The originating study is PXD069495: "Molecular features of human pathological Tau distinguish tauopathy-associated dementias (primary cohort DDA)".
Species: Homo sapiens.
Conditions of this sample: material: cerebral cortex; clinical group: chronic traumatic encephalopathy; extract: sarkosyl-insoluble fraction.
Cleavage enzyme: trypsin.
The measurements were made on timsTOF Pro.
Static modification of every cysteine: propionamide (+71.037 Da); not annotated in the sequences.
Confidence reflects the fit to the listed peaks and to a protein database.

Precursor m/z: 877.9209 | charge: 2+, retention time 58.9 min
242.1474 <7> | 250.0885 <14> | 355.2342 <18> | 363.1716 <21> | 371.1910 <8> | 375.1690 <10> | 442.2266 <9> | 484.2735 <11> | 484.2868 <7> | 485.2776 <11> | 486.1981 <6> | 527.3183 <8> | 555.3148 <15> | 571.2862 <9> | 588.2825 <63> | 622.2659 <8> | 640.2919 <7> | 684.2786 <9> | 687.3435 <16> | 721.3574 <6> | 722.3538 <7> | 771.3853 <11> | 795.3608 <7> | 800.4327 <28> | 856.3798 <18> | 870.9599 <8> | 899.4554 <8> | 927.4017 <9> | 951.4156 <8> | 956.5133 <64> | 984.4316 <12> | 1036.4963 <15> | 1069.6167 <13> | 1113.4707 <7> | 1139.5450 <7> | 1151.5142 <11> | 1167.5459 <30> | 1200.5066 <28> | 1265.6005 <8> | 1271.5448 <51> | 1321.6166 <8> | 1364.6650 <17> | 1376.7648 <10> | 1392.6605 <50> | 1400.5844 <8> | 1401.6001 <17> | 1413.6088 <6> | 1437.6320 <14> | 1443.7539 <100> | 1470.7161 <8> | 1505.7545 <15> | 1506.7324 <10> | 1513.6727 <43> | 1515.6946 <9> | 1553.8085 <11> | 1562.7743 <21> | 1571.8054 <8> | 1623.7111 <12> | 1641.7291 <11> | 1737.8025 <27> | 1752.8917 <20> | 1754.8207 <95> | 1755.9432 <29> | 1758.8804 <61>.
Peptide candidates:
* IQLEASEQHMPQLGC, almost certain, 99%
Elemental formula: C73H119N21O25S2; Calculated mass: 1753.8127 Da; Error: +8.3 ppm; Cleavages seen: 13 of 14; Protein match: Rap1 GTPase-activating protein 1 (RAP1GAP, P47736); Order not fixed by the main ion series: P11-Q12
Peak labels:
250.0885,y2
363.1716,y3
588.2825,y5
856.3798,y7
984.4316,y8
1113.4707,y9
1200.5066,y10
1271.5448,y11
1400.5844,y12
1513.6727,y13
1641.7291,y14
242.1474,b2
355.2342,b3
484.2735,b4
555.3148,b5
771.3853,b7
899.4554,b8
1036.4963,b9
1167.5459,b10
1392.6605,b12
1505.7545,b13
1562.7743,b14
1623.7111,y14-H2O
527.3183,a5
1139.5450,a10
1364.6650,a12
1754.8207,prec
371.1910,QLE internal
442.2266,QLEA internal